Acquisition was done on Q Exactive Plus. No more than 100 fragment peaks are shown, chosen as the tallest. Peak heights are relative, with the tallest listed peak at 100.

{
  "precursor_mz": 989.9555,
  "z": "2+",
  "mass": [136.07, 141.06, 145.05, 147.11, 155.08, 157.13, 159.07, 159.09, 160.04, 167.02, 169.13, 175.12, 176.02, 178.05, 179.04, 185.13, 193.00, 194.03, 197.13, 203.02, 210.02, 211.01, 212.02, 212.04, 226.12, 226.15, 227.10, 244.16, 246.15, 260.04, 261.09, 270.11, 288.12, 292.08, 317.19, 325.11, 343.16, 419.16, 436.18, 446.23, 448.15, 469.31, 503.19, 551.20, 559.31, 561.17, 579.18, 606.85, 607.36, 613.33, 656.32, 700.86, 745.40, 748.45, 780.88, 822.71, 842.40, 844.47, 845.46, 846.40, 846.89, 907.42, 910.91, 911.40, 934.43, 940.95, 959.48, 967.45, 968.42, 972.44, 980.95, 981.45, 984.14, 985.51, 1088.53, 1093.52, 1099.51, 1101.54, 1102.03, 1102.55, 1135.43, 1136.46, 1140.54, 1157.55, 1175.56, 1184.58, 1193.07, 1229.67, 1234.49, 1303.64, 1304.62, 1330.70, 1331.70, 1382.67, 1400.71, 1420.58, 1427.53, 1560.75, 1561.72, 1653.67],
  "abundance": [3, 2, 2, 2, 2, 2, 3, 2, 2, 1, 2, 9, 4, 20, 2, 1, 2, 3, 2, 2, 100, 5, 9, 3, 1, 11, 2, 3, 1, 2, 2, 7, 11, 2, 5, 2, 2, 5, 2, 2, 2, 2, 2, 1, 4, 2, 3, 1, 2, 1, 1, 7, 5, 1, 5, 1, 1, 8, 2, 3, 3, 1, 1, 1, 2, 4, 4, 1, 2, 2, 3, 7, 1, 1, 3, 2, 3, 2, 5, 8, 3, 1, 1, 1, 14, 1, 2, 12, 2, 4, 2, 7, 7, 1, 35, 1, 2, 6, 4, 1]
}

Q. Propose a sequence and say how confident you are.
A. GTEMC[Carbamidomethyl]PKSEDVWLEAAR
P(correct): 0.99
Next best: nothing close

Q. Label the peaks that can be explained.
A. y1 at 175.12 | y2 at 246.15 | y3 at 317.19 | y4 at 446.23 | y5 at 559.31 | y6 at 745.40 | y7 at 844.47 | y8 at 959.48 | y9 at 1088.53 | y10 at 1175.56 | y11 at 1303.64 | y12 at 1400.71 | y12^2 at 700.86 | y13 at 1560.75 | y13^2 at 780.88 | y14^2 at 846.40 | y15^2 at 910.91 | b2 at 159.07 | b3 at 288.12 | b4 at 419.16 | b5 at 579.18 | b10 at 1135.43 | b11 at 1234.49 | b12 at 1420.58 | y10-H2O at 1157.55 | y12-H2O at 1382.67 | b2-H2O at 141.06 | b3-H2O at 270.11 | b5-H2O at 561.17 | a5 at 551.20 | precursor-H2O^2 at 980.95 | precursor-NH3^2 at 981.45 | PKSEDV internal at 656.32 | immonium W at 159.09 | y7 13C at 845.46 | y14^2 13C at 846.89 | y15^2 13C at 911.40

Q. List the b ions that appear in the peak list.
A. b2, b3, b4, b5, b10, b11 and b12.